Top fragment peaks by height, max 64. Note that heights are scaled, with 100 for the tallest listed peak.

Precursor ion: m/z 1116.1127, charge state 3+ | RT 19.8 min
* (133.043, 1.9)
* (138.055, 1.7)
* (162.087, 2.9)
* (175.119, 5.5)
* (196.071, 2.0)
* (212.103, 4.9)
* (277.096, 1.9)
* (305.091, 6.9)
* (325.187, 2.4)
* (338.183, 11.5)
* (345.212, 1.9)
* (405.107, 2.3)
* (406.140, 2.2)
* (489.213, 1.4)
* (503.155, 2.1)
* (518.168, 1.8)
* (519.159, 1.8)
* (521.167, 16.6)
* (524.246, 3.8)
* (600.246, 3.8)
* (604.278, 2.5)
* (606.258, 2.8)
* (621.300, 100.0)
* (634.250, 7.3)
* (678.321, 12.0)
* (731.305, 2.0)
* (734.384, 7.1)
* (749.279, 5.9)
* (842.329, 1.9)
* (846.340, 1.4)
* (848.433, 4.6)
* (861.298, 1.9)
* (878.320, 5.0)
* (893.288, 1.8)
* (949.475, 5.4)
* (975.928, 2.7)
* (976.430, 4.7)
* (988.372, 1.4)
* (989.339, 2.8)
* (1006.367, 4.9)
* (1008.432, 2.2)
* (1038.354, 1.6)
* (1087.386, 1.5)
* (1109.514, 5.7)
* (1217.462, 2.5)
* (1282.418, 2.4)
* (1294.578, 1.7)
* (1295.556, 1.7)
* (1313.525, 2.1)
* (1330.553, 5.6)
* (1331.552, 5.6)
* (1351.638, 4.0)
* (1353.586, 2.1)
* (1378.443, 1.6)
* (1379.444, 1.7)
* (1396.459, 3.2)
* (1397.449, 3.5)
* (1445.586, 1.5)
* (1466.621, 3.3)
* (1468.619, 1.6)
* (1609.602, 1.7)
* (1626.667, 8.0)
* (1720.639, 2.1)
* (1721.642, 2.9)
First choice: (cam)-SC(cam)TDIDEC(cam)EDNPNIC(cam)DGGQC(cam)TNIPGEYR
Conf.: fairly high, 85%
Lower-ranked matches: something unlisted (very low, 15%)
Precursor mass error: +7.4 ppm; Intensity explained: 76%; Protein match: Fibrillin-1 (FBN1, P35555); Species: Homo sapiens; Observed mass: 3345.316 Da
Peak annotations: 175.119 is y1+, 338.183 is y2+, 524.246 is y4+, 621.300 is y5+, 734.384 is y6+, 848.433 is y7+, 949.475 is y8+, 1109.514 is y9+, 1294.578 is y11+, 1466.621 is y13+, 1626.667 is y14+, 975.928 is y17++, 305.091 is b2+, 406.140 is b3+, 521.167 is b4+, 634.250 is b5+, 749.279 is b6+, 878.320 is b7+, 1038.354 is b8+, 1282.418 is b10+, 1396.459 is b11+, 1720.639 is b14+, 604.278 is y5-NH3+, 503.155 is b4-H2O+, 1378.443 is b11-H2O+, 1379.444 is b11-NH3+, 277.096 is a2+, 606.258 is a5+, 212.103 is internal NP, 325.187 is internal PNI, 405.107 is internal DEC(cam), 489.213 is internal C(cam)TNI, 600.246 is internal PNIC(cam)D, 133.043 is immonium C(cam), 976.430 is y17++ iso1, 1721.642 is b14+ iso1

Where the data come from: organism=Homo sapiens. Sample details: strain: HEK293T; material: recombinant protein purified from conditioned medium; genotype: wild type; protein: FBN1 N-terminal fragment. The peptides result from digestion with trypsin. MS2 spectra: HCD, acquired on Q Exactive.